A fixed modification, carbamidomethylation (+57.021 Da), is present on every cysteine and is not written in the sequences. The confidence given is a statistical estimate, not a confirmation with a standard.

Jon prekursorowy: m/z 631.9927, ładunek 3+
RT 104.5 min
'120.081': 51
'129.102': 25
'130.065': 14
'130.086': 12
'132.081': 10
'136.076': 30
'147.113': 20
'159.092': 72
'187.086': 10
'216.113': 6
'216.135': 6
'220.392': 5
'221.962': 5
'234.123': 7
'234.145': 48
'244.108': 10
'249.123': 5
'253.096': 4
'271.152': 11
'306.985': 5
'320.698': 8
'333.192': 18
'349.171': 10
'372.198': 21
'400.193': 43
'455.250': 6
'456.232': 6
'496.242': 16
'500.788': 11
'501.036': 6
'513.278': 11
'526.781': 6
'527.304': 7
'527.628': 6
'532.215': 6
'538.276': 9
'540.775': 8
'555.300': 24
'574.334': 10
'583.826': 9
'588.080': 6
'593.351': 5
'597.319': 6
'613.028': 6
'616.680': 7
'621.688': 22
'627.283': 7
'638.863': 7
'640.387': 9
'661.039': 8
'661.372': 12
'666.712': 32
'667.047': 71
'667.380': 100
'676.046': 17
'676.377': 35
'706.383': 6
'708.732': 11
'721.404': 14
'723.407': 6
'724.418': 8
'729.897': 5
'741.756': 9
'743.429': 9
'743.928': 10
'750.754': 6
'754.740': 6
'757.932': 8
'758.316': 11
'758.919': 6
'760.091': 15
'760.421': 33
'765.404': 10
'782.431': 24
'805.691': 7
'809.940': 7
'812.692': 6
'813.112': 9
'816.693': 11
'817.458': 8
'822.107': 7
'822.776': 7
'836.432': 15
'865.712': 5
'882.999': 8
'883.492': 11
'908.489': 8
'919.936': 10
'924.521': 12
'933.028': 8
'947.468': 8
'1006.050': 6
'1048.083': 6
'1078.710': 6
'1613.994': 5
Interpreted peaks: y1 147.113 | y2 333.192 | y5 574.334 | y6 721.404 | y7 836.432 | b4 456.232 | b5 555.300 | b7 782.431 | y1-H2O 129.102 | y1-NH3 130.086 | y8-H2O 947.468 | b5-NH3 538.276 | b7-NH3 765.404 | a5 527.304 | F immonium 120.081 | W immonium 159.092
Proposed peptide: QNRGVINFEDFGALWK
How sure: almost certain
Other possibilities: none in contention
PTMs: none
Theoretical neutral mass: 1892.9533 Da
Error: +1.6 ppm
Matched intensity: 25%
Bonds covered: 8 of 15
Protein: Programmed cell death protein 6 (LOC113508585, A0A7E5X4V3)
Position in protein: 60-75
Order not fixed by the main ion series: Q1-G4, I6-N7, F8-E9, G12-L14

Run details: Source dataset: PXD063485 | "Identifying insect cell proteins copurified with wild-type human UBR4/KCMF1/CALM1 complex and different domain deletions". Sampled organism(s): Trichoplusia ni. Human UBR4/KCMF1/CALM1 E4 ubiquitin ligase complexes (wild type and deletions of the KCMF1 ZZ-DZB domain, the UBR4 BS2 domain or the UBR4 UBL domain) were purified from insect cells. LC-MS identified insect proteins that copurify with the complexes, looking for proteins lost on domain deletion. Digests with three proteases were used to map the native N-termini of the copurified proteins. Each run is a combined search result covering several complex variants. The sample: strain: High Five cells; material: purified recombinant human UBR4/KCMF1/CALM1 complex with copurified insect proteins; extract: HisTrap affinity and size-exclusion purification. Proteins were subjected to digestion with trypsin. Instrument: Orbitrap Exploris 480, HCD.